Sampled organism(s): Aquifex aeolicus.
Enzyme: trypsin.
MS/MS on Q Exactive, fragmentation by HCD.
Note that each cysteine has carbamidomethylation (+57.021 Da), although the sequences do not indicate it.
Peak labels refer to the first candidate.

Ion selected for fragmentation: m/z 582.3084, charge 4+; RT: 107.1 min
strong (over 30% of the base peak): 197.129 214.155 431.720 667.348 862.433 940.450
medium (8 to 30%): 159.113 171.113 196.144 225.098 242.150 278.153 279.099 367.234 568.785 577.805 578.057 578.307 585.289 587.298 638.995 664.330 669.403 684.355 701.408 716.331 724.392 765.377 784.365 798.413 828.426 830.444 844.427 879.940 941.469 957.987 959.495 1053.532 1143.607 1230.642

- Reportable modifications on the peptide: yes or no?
  No, none.

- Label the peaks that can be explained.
  278.153	y2 +MK
664.330	y5 +KEE
765.377	y6 +T
862.433	y7 +P
431.720	y7^2
1143.607	y10 +PAI
1230.642	y11 +S
684.355	y12^2 +H
798.413	y14^2 +DI
879.940	y15^2 +Y
957.987	y17^2 +GV
638.995	y17^3
242.150	b2 +QI
844.427	y7-18
828.426	b8-18
667.348	b13-18^2
724.392	b14-17^2
214.155	a2
577.805	precursor-18^4
578.057	precursor-17^4
171.113	internal IG
225.098	internal HS
279.099	internal YD
585.289	internal PTKEE
716.331	internal PTKEEM
578.307	precursor-17^4+i

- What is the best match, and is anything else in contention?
  1. QIGIGVYDIHSPAIPTKEEMK (prob. 99%)